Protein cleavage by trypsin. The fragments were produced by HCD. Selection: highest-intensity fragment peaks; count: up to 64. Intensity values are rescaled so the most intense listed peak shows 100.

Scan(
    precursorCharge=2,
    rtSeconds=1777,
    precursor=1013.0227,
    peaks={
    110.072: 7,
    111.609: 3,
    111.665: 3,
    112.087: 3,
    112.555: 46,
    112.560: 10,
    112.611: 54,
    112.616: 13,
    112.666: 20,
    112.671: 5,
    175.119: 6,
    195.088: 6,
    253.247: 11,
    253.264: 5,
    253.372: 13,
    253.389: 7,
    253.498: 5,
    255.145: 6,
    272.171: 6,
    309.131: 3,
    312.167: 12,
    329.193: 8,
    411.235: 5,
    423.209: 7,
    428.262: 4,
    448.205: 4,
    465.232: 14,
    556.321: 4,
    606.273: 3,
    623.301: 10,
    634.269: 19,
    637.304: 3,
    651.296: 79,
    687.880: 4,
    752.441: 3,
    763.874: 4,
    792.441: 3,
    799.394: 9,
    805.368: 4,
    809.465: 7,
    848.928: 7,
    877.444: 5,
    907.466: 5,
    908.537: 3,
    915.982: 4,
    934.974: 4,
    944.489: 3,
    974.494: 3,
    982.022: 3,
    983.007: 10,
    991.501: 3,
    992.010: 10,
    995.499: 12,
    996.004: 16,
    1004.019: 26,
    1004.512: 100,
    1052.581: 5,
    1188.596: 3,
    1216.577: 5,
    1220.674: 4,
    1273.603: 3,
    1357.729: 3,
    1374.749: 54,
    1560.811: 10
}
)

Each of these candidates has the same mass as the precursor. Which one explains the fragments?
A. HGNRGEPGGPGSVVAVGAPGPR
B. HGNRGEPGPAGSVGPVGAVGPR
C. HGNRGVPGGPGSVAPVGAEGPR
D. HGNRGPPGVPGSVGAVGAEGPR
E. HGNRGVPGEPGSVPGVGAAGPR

(B)

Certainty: 99%
What each peak is:
| m/z | ion |
|---|---|
| 1004.512 | precursor-17^2 |
| 651.296 | b6 |
| 1374.749 | y16 |
| 1004.019 | precursor-18^2 |
| 634.269 | b6-17 |
| 465.232 | b4 |
| 312.167 | y3-17 |
| 1560.811 | y18 |
| 623.301 | a6 |
| 799.394 | b18^2 |
| 329.193 | y3 |
| 809.465 | y9 |
| 848.928 | b19^2 |
| 110.072 | imm H |
| 175.119 | y1 |
| 255.145 | y2-17 |
| 195.088 | b2 |
| 272.171 | y2 |
| 907.466 | y20-17^2 |
| 877.444 | b20^2 |
| 411.235 | y4-17 |
| 1052.581 | y12 |
| 1216.577 | b13 |
| 1220.674 | y14 |
| 763.874 | b17^2 |
| 556.321 | y6 |
| 428.262 | y4 |
| 448.205 | b4-17 |
| 915.982 | y20^2 |
| 805.368 | b8 |
| 687.880 | y16^2 |
| 752.441 | y8 |
| 908.537 | y10 |
| 309.131 | b3 |
| 1357.729 | y16-17 |
| 944.489 | y21^2 |
| 112.087 | imm R-17 |
| 1273.603 | b14 |
| 637.304 | b14^2 |
| 792.441 | y9-17 |